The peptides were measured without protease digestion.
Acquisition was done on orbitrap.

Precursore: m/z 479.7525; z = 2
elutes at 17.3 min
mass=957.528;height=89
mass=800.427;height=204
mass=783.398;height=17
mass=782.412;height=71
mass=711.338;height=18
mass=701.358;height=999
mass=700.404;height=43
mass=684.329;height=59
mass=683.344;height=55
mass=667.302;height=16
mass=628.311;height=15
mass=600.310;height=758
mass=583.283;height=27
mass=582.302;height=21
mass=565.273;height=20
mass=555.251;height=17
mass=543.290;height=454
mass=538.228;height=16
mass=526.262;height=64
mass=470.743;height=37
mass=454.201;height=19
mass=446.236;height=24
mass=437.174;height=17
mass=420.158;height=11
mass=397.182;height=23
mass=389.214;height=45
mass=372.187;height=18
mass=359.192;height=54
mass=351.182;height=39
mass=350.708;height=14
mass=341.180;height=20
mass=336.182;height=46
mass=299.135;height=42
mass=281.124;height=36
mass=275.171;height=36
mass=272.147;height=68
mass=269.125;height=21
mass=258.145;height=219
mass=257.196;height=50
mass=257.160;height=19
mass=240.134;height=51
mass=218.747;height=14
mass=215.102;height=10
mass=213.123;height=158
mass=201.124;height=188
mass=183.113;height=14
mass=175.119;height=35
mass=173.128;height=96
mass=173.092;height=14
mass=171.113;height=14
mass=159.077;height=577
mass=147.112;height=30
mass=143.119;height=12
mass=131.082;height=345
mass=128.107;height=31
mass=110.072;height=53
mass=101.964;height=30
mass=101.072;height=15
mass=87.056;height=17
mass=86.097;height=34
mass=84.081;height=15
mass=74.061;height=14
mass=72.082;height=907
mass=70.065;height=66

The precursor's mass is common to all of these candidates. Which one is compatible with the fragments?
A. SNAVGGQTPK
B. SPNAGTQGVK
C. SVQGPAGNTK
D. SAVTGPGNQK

D fits best.

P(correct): 99%
Peak assignments:
mz,ion
701.358,y7+
72.082,imm. V
600.310,y6+
159.077,b2+
543.290,y5+
131.082,a2+
258.145,b3+
800.427,y8+
201.124,internal-VT
173.128,internal-VT-CO
782.412,y8-H2O+
272.147,y5++
70.065,imm. P
526.262,y5-NH3+
684.329,b8+
683.344,y7-H2O+
359.192,b4+
240.134,b3-H2O+
389.214,y3+
351.182,y7++
470.743,prec-H2O++
275.171,y2+
147.112,y1+
583.283,y6-NH3+
446.236,y4+
397.182,internal-PGNQ
269.125,internal-PGN
341.180,b4-H2O+
257.160,y2-H2O+
372.187,y3-NH3+
87.056,imm. N
783.398,y8-NH3+
667.302,b8-NH3+
101.072,imm. Q
84.081,imm. K-NH3
171.113,internal-AV
74.061,imm. T
183.113,internal-VT-H2O
143.119,internal-AV-CO